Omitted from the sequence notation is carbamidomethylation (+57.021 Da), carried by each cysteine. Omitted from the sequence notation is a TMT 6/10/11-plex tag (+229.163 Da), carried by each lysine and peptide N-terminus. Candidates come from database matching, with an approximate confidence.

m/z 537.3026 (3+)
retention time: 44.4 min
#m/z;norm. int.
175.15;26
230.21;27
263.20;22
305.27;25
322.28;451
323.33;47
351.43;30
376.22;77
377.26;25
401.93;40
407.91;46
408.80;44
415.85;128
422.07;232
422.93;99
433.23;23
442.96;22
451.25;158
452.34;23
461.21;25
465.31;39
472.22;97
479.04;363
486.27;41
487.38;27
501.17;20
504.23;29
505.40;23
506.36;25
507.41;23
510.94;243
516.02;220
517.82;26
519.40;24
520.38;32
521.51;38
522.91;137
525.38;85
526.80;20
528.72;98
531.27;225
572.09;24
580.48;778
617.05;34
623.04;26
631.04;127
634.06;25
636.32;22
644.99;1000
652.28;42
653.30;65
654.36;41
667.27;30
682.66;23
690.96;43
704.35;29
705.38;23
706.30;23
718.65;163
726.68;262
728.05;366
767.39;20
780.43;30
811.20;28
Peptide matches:
#1 NKELTDEFR (0.99)
Modified residues: only the fixed ones
Monoisotopic mass: 1608.8877 Da
Error: -1.1 ppm
Bond coverage: 6 of 8
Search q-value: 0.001
Protein: Acyl-CoA (8-3)-desaturase (FADS1, O60427)
Residues: 105-113
Neutral mass: 1608.886 Da
Residues whose order the peaks leave open: N1-E3
Fragment matches: 175.15 (y1+), 322.28 (y2+), 415.85 (b3++), 433.23 (y3-H2O+), 451.25 (y3+), 452.34 (y3+ iso1), 472.22 (b4++), 522.91 (b5++), 531.27 (precursor-H2O+++), 580.48 (b6++), 644.99 (b7++), 667.27 (y5+), 718.65 (b8++), 780.43 (y6+)

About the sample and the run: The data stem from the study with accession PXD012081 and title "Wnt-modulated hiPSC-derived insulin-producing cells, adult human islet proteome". In terms of species, the sample is from Homo sapiens. The sample: run type: fraction series; material: hiPSC-derived pancreatic endocrine cells and adult pancreatic islets (mixed in TMT pool); extract: basic pH reversed-phase peptide fraction. The digesting enzyme was trypsin. Peptides were fragmented with CID and the spectra were recorded on Orbitrap Fusion. Expect fragment mass errors of up to 0.5 m/z.